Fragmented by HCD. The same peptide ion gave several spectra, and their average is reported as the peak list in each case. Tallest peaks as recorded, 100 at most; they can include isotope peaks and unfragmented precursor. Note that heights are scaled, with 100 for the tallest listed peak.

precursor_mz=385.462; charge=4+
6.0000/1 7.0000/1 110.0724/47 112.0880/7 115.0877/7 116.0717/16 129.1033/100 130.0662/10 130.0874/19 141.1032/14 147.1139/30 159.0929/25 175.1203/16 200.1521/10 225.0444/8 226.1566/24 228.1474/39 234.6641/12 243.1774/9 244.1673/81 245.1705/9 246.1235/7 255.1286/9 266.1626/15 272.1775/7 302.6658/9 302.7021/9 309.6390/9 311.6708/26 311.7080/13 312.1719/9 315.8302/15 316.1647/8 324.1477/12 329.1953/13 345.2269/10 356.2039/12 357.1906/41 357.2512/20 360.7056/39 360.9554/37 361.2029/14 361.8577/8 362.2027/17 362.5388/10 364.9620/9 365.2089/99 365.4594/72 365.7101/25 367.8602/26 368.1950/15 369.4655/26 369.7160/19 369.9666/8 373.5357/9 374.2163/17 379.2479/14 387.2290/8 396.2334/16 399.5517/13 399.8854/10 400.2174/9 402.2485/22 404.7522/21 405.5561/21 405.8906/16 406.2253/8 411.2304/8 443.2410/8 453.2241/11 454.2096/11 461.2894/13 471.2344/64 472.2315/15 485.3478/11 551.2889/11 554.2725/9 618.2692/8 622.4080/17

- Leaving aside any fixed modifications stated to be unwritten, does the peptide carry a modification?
  Yes. Reportable: oxidation on M5.

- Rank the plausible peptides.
  RAENM[+15.9949]LWHKLPK
Reliability: confident, 99%

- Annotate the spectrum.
  147.1139 y1, 244.1673 y2, 357.2512 y3, 485.3478 y4, 243.1774 y4^2, 622.4080 y5, 311.7080 y5^2, 404.7522 y6^2, 461.2894 y7^2, 228.1474 b2, 357.1906 b3, 471.2344 b4, 618.2692 b5, 309.6390 b5^2, 129.1033 y1-H2O, 130.0874 y1-NH3, 226.1566 y2-H2O, 234.6641 y4-NH3^2, 396.2334 y6-NH3^2, 453.2241 b4-H2O, 454.2096 b4-NH3, 554.2725 b5-CH4SO, 200.1521 a2, 329.1953 a3, 443.2410 a4, 369.4655 prec-CH4SO^4, 379.2479 int(HKL), 110.0724 imm(H), 112.0880 imm(R-NH3), 159.0929 imm(W), 245.1705 y2+i, 369.7160 prec-CH4SO^4+i, 369.9666 prec-CH4SO^4+2i, 472.2315 b4+i

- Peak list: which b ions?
  b2, b3, b4 and b5.